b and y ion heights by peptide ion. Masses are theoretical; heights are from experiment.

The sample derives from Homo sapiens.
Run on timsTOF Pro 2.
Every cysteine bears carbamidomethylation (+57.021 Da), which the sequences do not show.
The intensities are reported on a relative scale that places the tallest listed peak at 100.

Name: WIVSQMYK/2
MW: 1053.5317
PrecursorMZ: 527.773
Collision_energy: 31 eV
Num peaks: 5
441.217 100 y3
656.307 60 y5
755.376 74 y6
868.460 31 y7
908.433 83 b7

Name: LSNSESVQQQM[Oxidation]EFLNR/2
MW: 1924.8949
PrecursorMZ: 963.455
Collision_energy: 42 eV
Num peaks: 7
402.246 100 y3
549.314 78 y4
717.341 88 b7
953.451 76 y7
1081.510 93 y8
1101.517 100 b10
1308.636 48 y10

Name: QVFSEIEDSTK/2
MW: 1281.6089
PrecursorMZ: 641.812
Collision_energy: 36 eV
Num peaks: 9
228.134 24 b2
450.219 100 y4
579.262 34 y5
591.277 41 b5
692.346 97 y6
821.389 67 y7
833.404 50 b7
908.421 42 y8
1055.489 78 y9